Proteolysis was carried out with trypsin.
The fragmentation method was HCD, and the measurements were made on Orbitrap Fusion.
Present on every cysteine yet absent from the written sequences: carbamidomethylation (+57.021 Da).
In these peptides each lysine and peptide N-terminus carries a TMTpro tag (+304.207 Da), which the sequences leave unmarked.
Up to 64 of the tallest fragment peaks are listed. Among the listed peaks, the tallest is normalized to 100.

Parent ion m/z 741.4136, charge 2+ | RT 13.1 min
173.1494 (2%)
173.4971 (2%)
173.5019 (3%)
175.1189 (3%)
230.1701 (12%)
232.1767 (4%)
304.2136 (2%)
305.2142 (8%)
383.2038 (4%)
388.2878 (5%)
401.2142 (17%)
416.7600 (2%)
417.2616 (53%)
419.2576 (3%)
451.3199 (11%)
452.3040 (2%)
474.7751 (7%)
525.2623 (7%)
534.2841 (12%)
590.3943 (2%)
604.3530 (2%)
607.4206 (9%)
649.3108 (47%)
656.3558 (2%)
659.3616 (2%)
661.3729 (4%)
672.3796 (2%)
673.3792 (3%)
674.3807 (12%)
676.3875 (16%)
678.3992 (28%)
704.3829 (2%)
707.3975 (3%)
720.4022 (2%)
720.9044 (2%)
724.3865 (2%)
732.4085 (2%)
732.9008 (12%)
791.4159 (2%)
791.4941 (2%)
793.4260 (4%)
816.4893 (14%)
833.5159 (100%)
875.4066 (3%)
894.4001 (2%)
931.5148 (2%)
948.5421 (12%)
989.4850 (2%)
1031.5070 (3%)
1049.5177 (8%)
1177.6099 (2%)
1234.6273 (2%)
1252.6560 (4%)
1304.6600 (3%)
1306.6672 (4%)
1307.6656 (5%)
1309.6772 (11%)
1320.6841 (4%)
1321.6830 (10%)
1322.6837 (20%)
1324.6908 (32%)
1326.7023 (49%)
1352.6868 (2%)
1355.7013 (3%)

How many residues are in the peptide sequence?
The peptide is 7 residues long.

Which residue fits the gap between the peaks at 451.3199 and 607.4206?
The peaks are 156.1007 apart, matching arginine (R) with residue mass 156.1011.

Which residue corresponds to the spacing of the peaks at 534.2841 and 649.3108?
A difference of 115.0267 is observed; it matches aspartate (D), residue mass 115.0269.

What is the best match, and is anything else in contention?
1. NDDPERK: 0.95

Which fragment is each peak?
y1: 451.32
y2: 607.42
y4: 833.52
y4²⁺: 417.26
y5: 948.54
y5²⁺: 474.78
b1: 419.26
b2: 534.28
b3: 649.31
b5: 875.41
b6: 1031.51
y2-NH3: 590.39
y4-NH3: 816.49
y5-NH3: 931.51
parent-H2O²⁺: 732.41
parent-NH3²⁺: 732.90
internal PER: 383.20
whole tag: 305.21

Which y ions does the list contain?
y1, y2, y4 and y5.

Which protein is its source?
Ras-related protein Rab-35 (Rab35, Q5U316), residues 122 to 128.

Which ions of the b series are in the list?
b1, b2, b3, b5 and b6.

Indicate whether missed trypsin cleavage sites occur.
Total missed: 1 (after R6).